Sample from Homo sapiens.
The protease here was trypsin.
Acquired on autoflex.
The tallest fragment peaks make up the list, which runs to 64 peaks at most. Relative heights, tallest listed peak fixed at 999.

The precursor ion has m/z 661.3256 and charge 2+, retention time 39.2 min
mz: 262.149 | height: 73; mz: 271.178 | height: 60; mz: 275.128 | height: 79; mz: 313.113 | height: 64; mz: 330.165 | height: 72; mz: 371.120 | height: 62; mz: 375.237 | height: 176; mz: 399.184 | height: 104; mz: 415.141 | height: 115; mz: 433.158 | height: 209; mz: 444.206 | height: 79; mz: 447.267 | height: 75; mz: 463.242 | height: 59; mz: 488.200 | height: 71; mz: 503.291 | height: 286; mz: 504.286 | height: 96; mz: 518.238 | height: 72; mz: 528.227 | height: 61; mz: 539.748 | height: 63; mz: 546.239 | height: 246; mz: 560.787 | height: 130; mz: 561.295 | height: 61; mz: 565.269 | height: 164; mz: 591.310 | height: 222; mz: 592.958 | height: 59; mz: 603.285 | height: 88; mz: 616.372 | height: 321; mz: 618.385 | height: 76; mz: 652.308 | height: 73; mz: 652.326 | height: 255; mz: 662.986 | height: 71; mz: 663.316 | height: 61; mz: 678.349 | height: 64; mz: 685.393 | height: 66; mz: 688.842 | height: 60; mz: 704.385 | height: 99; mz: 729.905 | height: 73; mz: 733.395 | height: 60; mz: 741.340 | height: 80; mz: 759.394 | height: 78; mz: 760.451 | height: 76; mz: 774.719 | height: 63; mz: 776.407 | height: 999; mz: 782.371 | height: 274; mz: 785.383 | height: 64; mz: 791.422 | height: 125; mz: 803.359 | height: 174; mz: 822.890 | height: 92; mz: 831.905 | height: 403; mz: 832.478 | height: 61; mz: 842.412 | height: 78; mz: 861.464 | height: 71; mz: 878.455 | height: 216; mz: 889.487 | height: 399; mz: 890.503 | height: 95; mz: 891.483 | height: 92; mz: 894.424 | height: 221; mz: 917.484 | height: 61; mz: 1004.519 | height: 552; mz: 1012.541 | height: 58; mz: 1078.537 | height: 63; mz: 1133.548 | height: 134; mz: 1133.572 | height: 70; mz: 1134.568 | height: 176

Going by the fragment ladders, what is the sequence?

The precursor appears at m/z 661.3256 with charge 2+; its neutral mass is 1320.637 Da.

From the C-terminus, the y series, with water plus one proton (19.018) as its origin:
y2 262.149: +243.131 = a gap that may be D + K, or R + S (this step gives no order)
y3 375.237: +113.088 = L/I
y4 503.291: +128.054 = Q
y5 616.372: +113.081 = L/I
y6 776.407: +160.035 = C(+57.02)
y7 889.487: +113.080 = L/I
y8 1004.519: +115.032 = D
y9 1133.572: +129.053 = E
Beyond the last y ion, up to the whole peptide (MH+): 188.07 = a gap that may be G + M, or S + T (this step gives no order)

From a start of one proton (1.007), the b ions read from the N-terminal end:
b 433.158: +432.151 = a gap, not read here
b 546.239: +113.081 = L/I

Together the steps give [gap 188.07]EDLC[Carbamidomethyl]LQL[gap 243.131], with each open stretch written as its mass. I and L are not distinguished.

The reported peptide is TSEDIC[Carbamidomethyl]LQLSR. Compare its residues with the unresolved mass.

- TS: calculated 188.080, observed 188.07
- SR: calculated 243.133, observed 243.131
Its calculated mass is 1320.634 Da, and the precursor gives 1320.637.

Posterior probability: 99%
Peak annotations:
- 262.15: y2
- 375.24: y3
- 415.14: b4-H2O
- 433.16: b4
- 503.29: y4
- 528.23: b5-H2O
- 546.24: b5
- 616.37: y5
- 652.33: precursor-H2O(2+)
- 759.39: y6-NH3
- 776.41: y6
- 889.49: y7
- 1004.52: y8
- 1133.57: y9